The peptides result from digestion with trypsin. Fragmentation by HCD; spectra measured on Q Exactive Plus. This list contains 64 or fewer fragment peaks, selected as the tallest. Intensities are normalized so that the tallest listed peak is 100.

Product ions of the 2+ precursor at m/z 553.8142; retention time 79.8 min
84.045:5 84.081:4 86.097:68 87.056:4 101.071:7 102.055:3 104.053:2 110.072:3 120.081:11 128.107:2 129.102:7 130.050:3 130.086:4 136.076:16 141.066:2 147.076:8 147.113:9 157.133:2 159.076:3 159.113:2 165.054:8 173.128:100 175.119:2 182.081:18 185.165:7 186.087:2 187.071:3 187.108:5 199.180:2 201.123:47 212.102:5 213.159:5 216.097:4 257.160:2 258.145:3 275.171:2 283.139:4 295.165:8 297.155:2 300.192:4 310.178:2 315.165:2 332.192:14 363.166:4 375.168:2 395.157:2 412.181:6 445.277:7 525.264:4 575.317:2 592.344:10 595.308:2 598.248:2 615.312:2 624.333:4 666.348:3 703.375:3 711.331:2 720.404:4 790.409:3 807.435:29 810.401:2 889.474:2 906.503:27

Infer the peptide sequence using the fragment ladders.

The 2+ precursor at m/z 553.8142 corresponds to a neutral mass of 1105.614 Da.

y ladder from the C-terminus, baseline water + proton = 19.018:
y1 147.113: +128.095 = K
y2 275.171: +128.058 = Q
y3 332.192: +57.021 = G
y4 445.277: +113.085 = L/I
y5 592.344: +147.067 = F
y6 720.404: +128.060 = Q
y7 807.435: +87.031 = S
y8 906.503: +99.068 = V
Last y ion to MH+: 200.12 = maybe L/I + S, or T + V; order not shown

b ions in order from the N-terminus, measured from a proton (1.007):
b2 201.123: +200.116 = maybe L/I + S, or T + V; order not shown
b3 300.192: +99.069 = V

Reading, N- to C-terminus: <200.116>VSQFLGQK (unresolved stretches are given as masses). Read L as L or I.

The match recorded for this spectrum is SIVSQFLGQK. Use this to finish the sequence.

SI weighs 200.116, for the gap of 200.116.
The whole peptide comes to 1105.613 Da, against 1105.614 measured.

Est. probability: 0.99
Marked peaks: 84.045: Imm-Q-NH3; 84.081: Imm-K-NH3; 86.097: Imm-L/I; 101.071: Imm-Q; 120.081: Imm-F; 129.102: y1-H2O; 130.086: y1-NH3; 147.113: y1; 159.113: internal-VS-CO; 173.128: a2; 185.165: internal-IV-CO; 186.087: internal-GQ; 187.108: internal-VS; 201.123: b2; 213.159: internal-IV; 216.097: internal-SQ; 257.160: y2-H2O; 258.145: y2-NH3; 275.171: y2; 300.192: b3; 315.165: y3-NH3; 332.192: y3; 363.166: internal-SQF; 445.277: y4; 575.317: y5-NH3; 592.344: y5; 703.375: y6-NH3; 720.404: y6; 790.409: y7-NH3; 807.435: y7; 889.474: y8-NH3; 906.503: y8